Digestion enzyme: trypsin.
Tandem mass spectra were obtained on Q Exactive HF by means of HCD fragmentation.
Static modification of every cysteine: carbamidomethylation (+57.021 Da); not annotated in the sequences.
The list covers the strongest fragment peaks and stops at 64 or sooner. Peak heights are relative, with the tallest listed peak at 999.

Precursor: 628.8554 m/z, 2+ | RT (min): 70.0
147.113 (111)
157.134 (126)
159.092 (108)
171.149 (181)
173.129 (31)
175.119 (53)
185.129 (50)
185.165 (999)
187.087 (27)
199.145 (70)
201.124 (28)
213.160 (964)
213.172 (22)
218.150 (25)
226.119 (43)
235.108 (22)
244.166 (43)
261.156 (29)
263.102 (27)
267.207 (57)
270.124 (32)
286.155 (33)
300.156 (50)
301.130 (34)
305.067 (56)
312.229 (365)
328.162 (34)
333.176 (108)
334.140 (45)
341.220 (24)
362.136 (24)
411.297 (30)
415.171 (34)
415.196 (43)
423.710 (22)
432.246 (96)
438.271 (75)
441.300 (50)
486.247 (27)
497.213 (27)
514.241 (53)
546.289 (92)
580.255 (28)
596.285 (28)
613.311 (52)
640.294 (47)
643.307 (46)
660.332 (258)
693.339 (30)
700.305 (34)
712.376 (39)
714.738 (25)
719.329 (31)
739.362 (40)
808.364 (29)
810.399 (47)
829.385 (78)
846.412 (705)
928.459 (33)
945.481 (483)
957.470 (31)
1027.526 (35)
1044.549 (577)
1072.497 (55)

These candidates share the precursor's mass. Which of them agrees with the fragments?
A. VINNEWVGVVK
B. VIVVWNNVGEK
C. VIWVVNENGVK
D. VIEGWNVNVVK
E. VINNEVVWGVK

B, which is VIVVWNNVGEK. Matched b and y ion counts: 3 for A, 12 for B, 5 for C, 3 for D and 3 for E.

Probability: 99%
Fragment assignments: 147.113 [y1]; 159.092 [imm. W]; 171.149 [VV-CO internal]; 185.165 [a2]; 199.145 [VV internal]; 213.160 [b2]; 286.155 [VW internal]; 301.130 [WN internal]; 312.229 [b3]; 328.162 [NNV internal]; 333.176 [y3]; 411.297 [b4]; 415.171 [WNN internal]; 415.196 [y7-NH3 2+]; 423.710 [y7 2+]; 432.246 [y4]; 514.241 [VWNN internal]; 546.289 [y5]; 643.307 [y6-NH3]; 660.332 [y6]; 829.385 [y7-NH3]; 846.412 [y7]; 928.459 [y8-NH3]; 945.481 [y8]; 1027.526 [y9-NH3]; 1044.549 [y9]